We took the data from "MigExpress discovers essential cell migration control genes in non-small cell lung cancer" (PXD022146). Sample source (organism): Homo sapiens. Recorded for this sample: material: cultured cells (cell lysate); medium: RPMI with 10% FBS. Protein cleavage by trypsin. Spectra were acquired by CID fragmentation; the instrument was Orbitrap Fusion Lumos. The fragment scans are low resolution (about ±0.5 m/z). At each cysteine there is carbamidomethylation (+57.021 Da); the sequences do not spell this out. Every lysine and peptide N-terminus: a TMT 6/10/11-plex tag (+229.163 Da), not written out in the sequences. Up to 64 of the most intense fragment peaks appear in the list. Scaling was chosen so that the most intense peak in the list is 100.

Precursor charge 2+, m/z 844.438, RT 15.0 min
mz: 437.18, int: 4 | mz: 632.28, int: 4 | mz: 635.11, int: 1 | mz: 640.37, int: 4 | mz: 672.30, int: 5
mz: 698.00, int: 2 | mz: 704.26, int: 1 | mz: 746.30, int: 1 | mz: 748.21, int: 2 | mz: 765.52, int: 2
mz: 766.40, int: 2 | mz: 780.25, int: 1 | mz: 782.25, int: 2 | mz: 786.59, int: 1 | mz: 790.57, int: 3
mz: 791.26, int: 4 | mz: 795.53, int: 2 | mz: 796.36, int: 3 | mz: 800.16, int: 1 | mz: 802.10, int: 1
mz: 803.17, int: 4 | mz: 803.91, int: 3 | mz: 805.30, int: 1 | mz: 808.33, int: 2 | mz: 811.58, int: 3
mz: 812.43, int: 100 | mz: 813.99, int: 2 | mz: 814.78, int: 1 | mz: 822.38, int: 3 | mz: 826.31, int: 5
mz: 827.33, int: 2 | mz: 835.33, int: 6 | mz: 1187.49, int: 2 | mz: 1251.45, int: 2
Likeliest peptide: DM[Oxidation]TGKEDVYR (0.60); alternatively anything else (0.40)
Precursor neutral mass: 1686.861 Da
Annotated peaks: 672.30 is y9^2+ | 437.18 is y3 | 632.28 is b4-18 | 1251.45 is b7